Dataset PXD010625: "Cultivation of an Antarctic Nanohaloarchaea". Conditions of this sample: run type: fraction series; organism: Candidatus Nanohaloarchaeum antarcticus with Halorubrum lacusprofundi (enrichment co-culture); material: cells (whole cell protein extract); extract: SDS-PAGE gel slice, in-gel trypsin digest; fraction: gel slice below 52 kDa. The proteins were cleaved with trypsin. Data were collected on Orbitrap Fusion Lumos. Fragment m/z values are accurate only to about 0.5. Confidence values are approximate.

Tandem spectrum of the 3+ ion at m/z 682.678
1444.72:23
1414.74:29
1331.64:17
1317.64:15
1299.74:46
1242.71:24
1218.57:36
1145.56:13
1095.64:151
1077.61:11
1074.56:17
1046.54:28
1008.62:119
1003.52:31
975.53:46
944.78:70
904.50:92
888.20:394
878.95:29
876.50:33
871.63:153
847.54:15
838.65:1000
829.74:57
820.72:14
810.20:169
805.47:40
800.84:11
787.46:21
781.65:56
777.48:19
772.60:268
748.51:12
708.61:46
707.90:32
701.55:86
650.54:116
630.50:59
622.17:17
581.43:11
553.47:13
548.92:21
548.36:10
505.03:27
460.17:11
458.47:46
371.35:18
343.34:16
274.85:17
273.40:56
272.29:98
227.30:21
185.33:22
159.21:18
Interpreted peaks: 458.47 is y4, 630.50 is y6 +GD, 701.55 is y7 +A, 772.60 is y8 +A, 871.63 is y9 +V, 1008.62 is y10 +H, 505.03 is y10++, 1095.64 is y11 +S, 1242.71 is y12 +F, 1299.74 is y13 +G, 650.54 is y13++, 1414.74 is y14 +D, 707.90 is y14++, 781.65 is y15++ +F, 810.20 is y16++ +G, 838.65 is y17++ +G, 888.20 is y18++ +V, 944.78 is y19++ +L, 159.21 is b2 +SA, 272.29 is b3 +L, 371.35 is b4 +V, 829.74 is y17-H2O++, 787.46 is b9-NH3
Best match: SALVGGFDGFSHVAAGDLIGR, probable, 90%
Formula: C91H140N26O28
Share of listed intensity explained: 80%
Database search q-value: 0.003
Neutral mass: 2045.012 Da